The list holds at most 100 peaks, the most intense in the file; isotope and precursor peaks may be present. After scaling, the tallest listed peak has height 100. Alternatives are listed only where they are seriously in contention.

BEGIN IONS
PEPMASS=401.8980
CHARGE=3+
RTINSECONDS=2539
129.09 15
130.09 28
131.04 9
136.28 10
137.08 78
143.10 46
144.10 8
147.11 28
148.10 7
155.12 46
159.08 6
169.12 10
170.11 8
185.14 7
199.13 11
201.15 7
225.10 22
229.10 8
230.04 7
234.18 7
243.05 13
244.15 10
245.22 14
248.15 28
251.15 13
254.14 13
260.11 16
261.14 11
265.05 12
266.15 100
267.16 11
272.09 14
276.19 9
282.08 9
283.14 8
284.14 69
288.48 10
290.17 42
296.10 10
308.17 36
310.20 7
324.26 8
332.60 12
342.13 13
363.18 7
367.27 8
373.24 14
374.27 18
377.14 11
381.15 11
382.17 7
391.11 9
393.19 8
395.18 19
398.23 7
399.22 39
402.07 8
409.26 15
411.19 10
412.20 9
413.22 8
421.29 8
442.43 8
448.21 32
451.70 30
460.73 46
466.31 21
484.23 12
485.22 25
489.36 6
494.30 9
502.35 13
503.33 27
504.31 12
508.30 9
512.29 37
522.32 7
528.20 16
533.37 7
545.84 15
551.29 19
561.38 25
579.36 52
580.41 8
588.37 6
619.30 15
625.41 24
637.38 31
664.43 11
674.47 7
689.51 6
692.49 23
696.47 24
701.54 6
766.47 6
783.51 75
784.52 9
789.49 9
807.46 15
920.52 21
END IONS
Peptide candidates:
1. LGIHSALLDEK[Label:13C(6)15N(2)] 99%
PTMs: a heavy SILAC label on K11 | Formula: C47[13C]6H90N12[15N]2O17 | Theoretical neutral mass: 1202.6750 Da | Mass error: -2.4 ppm | Intensity explained: 46% | Source protein: Glutaredoxin-related protein 5, mitochondrial (GLRX5, Q86SX6) | Location: 141-151 | Observed mass: 1202.672 Da | Order taken from the database: G2-H4, D9-E10
Peak assignments: 137.08 is y1-H2O, 143.10 is a2, 155.12 is y1, 266.15 is y2-H2O or b3-H2O, 284.14 is y2 or b3, 290.17 is b6++, 399.22 is y3, 421.29 is b4, 460.73 is y8++ or b9++, 494.30 is y4-H2O, 508.30 is b5, 512.29 is y4, 545.84 is y10++, 561.38 is b6-H2O, 579.36 is b6, 580.41 is b6 iso1, 625.41 is y5, 674.47 is b7-H2O, 692.49 is b7, 696.47 is y6, 766.47 is y7-NH3, 783.51 is y7, 784.52 is y7 iso1, 920.52 is y8 or b9

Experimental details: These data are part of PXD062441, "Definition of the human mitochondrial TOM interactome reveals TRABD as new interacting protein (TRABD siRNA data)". Sample origin: Homo sapiens. The proteins were cleaved with trypsin. The fragmentation method was HCD, and the measurements were made on Orbitrap Ascend. Low-resolution MS/MS; allow 0.5 m/z on fragment masses.